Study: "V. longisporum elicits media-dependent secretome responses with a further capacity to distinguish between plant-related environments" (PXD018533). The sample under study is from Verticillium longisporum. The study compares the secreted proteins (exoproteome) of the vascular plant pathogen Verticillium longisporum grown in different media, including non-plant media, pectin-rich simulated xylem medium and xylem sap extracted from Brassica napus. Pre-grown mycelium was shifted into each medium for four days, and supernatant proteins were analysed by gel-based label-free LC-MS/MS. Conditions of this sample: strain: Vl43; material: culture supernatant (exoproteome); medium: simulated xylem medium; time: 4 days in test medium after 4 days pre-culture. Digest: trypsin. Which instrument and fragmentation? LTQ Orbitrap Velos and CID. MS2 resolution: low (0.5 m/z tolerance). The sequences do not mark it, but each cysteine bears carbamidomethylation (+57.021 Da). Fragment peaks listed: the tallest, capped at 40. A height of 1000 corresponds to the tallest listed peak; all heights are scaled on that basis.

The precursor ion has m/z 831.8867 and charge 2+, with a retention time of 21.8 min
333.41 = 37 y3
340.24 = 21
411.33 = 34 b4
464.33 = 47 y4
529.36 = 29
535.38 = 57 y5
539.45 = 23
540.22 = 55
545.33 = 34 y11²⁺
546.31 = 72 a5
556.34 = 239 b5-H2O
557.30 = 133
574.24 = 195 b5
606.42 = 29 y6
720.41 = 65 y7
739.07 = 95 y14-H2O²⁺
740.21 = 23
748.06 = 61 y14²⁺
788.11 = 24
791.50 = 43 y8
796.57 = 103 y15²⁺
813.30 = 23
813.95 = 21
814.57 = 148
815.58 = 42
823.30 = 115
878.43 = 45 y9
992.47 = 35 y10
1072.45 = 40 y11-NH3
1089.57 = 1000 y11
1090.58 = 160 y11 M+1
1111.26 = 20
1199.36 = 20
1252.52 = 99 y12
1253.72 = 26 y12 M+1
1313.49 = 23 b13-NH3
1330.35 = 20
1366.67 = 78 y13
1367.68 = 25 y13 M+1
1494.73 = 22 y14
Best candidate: APQNYPNSANAAMASR
Estimated confidence: firm
Close rivals: -
Mods: none
Formula: C68H107N23O24S
Monoisotopic mass: 1661.7580 Da
Error: +0.5 ppm
Backbone bonds with an ion: 13 of 15
Precursor neutral mass: 1661.759 Da
Residues whose order the peaks leave open: A14-R16